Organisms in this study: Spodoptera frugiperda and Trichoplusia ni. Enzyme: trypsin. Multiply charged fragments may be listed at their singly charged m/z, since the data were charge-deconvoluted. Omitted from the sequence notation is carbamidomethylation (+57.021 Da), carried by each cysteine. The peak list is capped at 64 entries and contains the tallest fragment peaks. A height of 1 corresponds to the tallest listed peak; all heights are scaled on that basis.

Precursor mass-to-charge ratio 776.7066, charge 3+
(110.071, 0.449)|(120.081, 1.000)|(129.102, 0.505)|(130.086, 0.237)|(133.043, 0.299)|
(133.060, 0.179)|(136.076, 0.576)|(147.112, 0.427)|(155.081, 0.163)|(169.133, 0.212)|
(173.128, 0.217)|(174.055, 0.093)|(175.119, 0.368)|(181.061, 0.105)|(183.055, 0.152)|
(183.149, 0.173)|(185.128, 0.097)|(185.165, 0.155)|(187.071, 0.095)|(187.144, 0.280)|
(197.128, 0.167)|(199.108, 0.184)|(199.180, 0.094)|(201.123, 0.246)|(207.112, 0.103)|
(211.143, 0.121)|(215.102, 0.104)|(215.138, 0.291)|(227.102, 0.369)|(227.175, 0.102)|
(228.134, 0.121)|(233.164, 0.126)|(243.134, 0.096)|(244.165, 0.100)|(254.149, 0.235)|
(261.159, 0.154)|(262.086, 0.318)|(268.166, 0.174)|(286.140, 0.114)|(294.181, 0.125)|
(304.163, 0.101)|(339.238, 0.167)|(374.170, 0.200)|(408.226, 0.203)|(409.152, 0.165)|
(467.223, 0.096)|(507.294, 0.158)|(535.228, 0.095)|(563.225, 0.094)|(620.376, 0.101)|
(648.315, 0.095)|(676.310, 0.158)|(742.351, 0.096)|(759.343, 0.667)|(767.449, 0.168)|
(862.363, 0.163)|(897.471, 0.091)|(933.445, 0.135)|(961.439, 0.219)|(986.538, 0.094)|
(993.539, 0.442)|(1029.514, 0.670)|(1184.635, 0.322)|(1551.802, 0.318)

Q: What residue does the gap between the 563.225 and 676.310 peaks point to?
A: Gap: 113.085 | Match: leucine or isoleucine (L/I) | Residue mass: 113.084

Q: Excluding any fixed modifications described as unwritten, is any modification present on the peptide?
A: No.

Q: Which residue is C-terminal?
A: Lysine (K).

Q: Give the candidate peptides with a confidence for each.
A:
- YDFHLEGVVDCPEFLVNFK	confident, 99%

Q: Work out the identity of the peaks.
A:
* 120.081 = imm. F
* 136.076 = imm. Y
* 129.102 = y(1)-H2O+
* 110.071 = imm. H
* 993.539 = y(8)+
* 147.112 = y(1)+
* 133.043 = imm. C(cam)
* 130.086 = y(1)-NH3+
* 254.149 = y(4)++
* 961.439 = b(8)+
* 408.226 = y(3)+
* 374.170 = int PEF
* 767.449 = y(6)+
* 862.363 = b(7)+
* 676.310 = b(5)+
* 507.294 = y(4)+
* 933.445 = a(8)+
* 294.181 = y(2)+
* 286.140 = int EGV
* 620.376 = y(5)+
* 648.315 = a(5)+
* 535.228 = a(4)+
* 563.225 = b(4)+

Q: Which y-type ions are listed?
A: y1, y2, y3, y4, y5, y6 and y8.

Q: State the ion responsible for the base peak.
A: m/z 120.081, ion imm. F, the immonium ion of phenylalanine.

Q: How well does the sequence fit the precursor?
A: The expected m/z is 776.7050, making the error +2.0 ppm.